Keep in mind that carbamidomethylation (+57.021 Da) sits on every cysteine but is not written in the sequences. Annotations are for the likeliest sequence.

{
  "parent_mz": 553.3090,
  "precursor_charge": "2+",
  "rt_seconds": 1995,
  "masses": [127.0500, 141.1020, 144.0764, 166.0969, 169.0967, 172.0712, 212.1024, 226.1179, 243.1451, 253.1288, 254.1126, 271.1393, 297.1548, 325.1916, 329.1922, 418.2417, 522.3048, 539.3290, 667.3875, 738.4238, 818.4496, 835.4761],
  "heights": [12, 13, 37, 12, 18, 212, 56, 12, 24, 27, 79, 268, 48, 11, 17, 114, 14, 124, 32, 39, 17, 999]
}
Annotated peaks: 329.1922 -> y3; 539.3290 -> y5; 667.3875 -> y6; 738.4238 -> y7; 835.4761 -> y8; 418.2417 -> y8 2+; 172.0712 -> b2; 271.1393 -> b3; 522.3048 -> y5-NH3; 818.4496 -> y8-NH3; 253.1288 -> b3-H2O; 254.1126 -> b3-NH3; 144.0764 -> a2; 243.1451 -> a3; 141.1020 -> int. PA-CO; 169.0967 -> int. PA; 226.1179 -> int. QP; 297.1548 -> int. PAQ
Rank 1: NGVPAQPLGPR, secure, 99%
Modified residues: none
Calculated monoisotopic mass: 1104.6040 Da
Error: -0.5 ppm
Matched intensity: 96%
Backbone bonds with an ion: 6 of 10
Protein: Intercellular adhesion molecule 1 (ICAM1, P05362)
Taxon: Homo sapiens
Residues whose order the peaks leave open: N1-G2, P7-L8, G9-R11

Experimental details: Sample from Homo sapiens. Frag. method: HCD.